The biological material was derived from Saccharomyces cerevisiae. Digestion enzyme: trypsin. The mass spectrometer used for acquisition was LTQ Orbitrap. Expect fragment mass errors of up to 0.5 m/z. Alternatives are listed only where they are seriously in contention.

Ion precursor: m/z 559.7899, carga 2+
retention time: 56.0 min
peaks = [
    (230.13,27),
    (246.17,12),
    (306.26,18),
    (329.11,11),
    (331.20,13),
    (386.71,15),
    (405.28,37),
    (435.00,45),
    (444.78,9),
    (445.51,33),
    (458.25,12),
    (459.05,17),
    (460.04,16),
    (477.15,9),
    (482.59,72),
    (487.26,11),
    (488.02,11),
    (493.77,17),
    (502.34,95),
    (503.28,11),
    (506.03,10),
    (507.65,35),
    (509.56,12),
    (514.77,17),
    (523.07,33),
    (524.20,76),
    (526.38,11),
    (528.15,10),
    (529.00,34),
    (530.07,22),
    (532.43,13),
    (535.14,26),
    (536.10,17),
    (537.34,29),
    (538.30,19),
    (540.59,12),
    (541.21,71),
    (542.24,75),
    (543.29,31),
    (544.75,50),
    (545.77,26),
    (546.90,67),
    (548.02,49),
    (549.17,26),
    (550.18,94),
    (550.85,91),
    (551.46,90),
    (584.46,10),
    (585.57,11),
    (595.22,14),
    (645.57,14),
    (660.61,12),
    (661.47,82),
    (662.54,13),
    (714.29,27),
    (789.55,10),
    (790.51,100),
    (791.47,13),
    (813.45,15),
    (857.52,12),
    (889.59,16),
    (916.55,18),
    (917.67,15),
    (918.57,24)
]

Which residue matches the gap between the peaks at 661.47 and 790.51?
The gap comes to 129.04. The residue that fits is glutamate (E), residue mass 129.04.

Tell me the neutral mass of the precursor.
Mass (neutral) 1117.565 Da, computed as (m/z − 1.00728) × 2.

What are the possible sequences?
DNVEHLVMR(+6) - very high

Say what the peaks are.
230.13 [b2], 329.11 [b3], 445.51 [y7^2+], 458.25 [b4], 502.34 [y8^2+], 524.20 [y4], 550.85 [p-18^2+], 595.22 [b5], 661.47 [y5], 662.54 [y5 iso1], 790.51 [y6], 791.47 [y6 iso1], 889.59 [y7]

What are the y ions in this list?
y4, y5, y6, y7 and y8.

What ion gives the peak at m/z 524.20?
Peak m/z 524.20 -> y4: the last 4 residues (LVMR), charge 1+.